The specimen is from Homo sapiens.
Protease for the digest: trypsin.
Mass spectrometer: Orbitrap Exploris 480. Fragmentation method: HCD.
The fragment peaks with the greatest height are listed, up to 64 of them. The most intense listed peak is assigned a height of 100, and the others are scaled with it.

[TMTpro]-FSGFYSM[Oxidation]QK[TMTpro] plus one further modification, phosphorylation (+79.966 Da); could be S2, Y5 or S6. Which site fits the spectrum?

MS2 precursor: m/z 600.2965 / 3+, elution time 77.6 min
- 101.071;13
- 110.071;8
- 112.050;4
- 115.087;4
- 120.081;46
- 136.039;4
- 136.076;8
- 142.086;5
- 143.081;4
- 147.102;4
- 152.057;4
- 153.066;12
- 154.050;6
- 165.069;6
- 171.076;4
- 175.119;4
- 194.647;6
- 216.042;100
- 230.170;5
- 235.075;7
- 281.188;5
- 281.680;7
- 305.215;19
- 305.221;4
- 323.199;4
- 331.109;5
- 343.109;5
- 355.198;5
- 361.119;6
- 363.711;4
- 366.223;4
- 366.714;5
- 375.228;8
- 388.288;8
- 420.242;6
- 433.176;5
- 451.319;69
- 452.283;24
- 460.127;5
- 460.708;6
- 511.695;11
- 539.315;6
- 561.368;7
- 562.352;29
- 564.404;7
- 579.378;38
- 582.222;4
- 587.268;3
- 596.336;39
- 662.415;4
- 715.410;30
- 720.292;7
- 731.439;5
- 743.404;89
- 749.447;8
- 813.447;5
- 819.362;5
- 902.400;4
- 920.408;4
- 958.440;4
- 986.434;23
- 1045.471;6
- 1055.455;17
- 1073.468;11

A fit to y4 at 813.447 and b5 at 986.434 is obtained with Y5 and not with S6. The signal assigned to b2 at 539.315, b3 at 596.336 and b4 at 743.404 is compatible with Y5 and not with S2. The residue carrying it is Y5: [TMTpro]-FSGFY[Phospho]SM[Oxidation]QK[TMTpro].

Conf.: near certain
Identified fragments: y1 451.319; y2 579.378; y3++ 363.711; y4 813.447; b1 452.283; b2 539.315; b3 596.336; b4 743.404; b5 986.434; b6 1073.468; y2-H2O 561.368; y2-NH3 562.352; y2-NH3++ 281.680; y3-CH4SO 662.415; y3-NH3++ 355.198; y4-CH4SO 749.447; b6-H2O 1055.455; a4 715.410; a5 958.440; a6 1045.471; internal-SM[Oxidation] 235.075; imm Q 101.071; imm F 120.081; imm Y 136.076; imm Y(ph) 216.042; tag ion 305.215